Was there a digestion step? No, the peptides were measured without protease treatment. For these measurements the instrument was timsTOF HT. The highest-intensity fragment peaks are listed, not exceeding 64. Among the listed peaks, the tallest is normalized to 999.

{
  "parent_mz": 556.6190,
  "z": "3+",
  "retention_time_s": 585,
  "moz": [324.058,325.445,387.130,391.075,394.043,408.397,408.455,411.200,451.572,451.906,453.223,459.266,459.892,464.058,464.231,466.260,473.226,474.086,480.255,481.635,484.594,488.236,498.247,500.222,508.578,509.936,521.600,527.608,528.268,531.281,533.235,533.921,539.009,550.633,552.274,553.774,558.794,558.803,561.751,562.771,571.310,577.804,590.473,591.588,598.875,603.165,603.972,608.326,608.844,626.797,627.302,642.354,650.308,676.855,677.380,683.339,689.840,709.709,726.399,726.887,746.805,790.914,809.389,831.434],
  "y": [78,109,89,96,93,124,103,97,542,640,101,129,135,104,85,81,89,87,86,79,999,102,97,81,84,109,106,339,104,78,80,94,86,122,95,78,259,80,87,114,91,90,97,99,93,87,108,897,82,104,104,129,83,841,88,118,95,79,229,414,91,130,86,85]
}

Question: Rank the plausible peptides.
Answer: SEVHVERATDQLQR, 0.99

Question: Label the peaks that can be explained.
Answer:
* 831.434 = y7
* 558.794 = y9++
* 608.326 = y10++
* 676.855 = y11++
* 451.572 = y11+++
* 726.399 = y12++
* 484.594 = y12+++
* 790.914 = y13++
* 527.608 = y13+++
* 552.274 = b5
* 562.771 = b10++
* 626.797 = b11++
* 683.339 = b12++
* 553.774 = b10-H2O++
* 451.906 = y11+++ M+1
* 627.302 = b11++ M+1